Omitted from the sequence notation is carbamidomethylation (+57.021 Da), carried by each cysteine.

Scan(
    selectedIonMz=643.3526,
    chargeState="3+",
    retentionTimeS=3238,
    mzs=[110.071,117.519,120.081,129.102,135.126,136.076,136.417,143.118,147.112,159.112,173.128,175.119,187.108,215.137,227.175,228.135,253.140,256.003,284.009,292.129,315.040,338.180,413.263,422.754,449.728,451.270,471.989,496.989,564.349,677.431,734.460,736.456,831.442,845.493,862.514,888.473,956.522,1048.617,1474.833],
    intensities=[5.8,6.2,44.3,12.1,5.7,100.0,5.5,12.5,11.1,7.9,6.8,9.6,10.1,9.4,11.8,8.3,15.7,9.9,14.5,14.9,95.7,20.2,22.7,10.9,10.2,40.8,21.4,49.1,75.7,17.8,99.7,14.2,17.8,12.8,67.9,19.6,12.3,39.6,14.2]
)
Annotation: 120.081 is Imm-F, 136.076 is Imm-Y, 143.118 is a2, 159.112 is internal-VS-CO, 175.119 is y1, 187.108 is internal-VS, 227.175 is internal-II, 228.135 is internal-VQ, 292.129 is internal-YQ, 338.180 is y2, 451.270 is y3, 564.349 is y4, 677.431 is y5, 734.460 is y6, 845.493 is y7-NH3, 862.514 is y7, 1048.617 is y9
Best hit: GLYQGFNVSVQGIIIYR as its M+1 isotope
Match confidence: 0.90
Alternative assignments: n/a
Elemental formula: C90H139N23O24
Calculated mass: 1926.0363 Da
Cleavages seen: 8 of 16
Order taken from the database: G1-V8, S9-V10

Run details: This sample is of Homo sapiens origin. The protein sample was treated with trypsin for digestion. The experiment used HCD for fragmentation.